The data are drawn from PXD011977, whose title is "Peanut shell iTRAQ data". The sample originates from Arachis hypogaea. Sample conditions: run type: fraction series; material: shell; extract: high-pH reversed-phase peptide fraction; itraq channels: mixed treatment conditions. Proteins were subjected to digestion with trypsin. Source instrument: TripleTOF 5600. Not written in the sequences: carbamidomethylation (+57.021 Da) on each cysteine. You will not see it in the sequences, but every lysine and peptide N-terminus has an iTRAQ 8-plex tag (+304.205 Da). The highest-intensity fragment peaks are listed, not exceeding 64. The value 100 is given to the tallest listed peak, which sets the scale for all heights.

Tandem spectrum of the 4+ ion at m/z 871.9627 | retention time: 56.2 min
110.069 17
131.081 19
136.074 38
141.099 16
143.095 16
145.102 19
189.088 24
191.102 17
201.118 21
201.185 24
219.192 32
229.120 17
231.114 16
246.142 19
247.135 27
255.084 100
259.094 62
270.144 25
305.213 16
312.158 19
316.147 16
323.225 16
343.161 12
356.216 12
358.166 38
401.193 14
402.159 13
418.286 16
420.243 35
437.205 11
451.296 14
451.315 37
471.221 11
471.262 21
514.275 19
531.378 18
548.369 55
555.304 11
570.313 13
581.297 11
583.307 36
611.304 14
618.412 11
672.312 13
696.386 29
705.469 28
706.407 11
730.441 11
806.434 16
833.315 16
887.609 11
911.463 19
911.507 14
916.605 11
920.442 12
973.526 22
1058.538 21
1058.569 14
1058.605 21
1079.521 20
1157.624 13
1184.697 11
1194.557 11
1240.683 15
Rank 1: N[Deamidated]YLSQFVVAPDFDENDVEHWLLPK (very likely, 85%)
Monoisotopic mass: 3483.7812 Da; Mass error: +11.6 ppm; Share of listed intensity explained: 26%; Backbone bonds with an ion: 9 of 23; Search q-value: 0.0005; Precursor neutral mass: 3483.822 Da; Residues whose order the peaks leave open: S4-Q5, V8-A9, P10-L22
Fragment matches: y1 = 451.315, y2 = 548.369, y15^2+ = 1079.521, b1 = 420.243, b2 = 583.307, b3 = 696.386, b5 = 911.463, b6 = 1058.538, b7 = 1157.624, a2 = 555.304, imm H = 110.069, imm Y = 136.074, intact tag = 305.213